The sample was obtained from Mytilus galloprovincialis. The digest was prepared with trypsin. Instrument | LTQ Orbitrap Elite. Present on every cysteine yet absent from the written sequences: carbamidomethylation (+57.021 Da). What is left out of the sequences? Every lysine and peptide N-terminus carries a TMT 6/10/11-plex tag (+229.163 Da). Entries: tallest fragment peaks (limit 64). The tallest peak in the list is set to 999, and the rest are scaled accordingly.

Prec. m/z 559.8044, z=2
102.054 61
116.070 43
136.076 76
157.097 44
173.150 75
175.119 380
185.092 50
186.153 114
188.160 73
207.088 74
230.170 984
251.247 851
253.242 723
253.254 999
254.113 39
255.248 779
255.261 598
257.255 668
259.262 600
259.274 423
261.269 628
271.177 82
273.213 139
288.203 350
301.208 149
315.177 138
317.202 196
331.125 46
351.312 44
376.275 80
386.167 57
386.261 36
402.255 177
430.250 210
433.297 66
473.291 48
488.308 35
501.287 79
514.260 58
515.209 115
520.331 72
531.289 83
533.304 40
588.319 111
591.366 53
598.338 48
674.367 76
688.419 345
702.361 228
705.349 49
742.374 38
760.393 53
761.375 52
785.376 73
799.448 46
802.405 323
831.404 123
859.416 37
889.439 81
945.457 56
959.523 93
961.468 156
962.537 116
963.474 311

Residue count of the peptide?
The peptide is 8 residues long.

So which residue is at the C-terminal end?
The residue is arginine (R).

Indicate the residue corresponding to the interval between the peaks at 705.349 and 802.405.
The residue matching the gap of 97.056 is proline (P), residue mass 97.053.

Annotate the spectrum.
102.05: immonium E, 175.12: y(1)+, 230.17: intact tag, 271.18: y(2)-NH3+, 288.20: y(2)+, 317.20: b(1)+, 386.26: a(2)+, 473.29: a(3)+, 501.29: b(3)+, 514.26: y(4)-NH3+, 531.29: y(4)+, 588.32: b(4)+, 674.37: a(5)+, 702.36: b(5)+, 705.35: y(6)+, 785.38: y(7)-NH3+, 802.41: y(7)+, 831.40: b(6)+

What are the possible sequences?
* SPSSNELR	very strong
Likely also present: AEPASGK/2 at m/z 559.33, with 376.28: y(1)+, 430.25: b(2)+, 433.30: y(2)+, 520.33: y(3)+, 591.37: y(4)+, 598.34: b(4)+, 688.42: y(5)+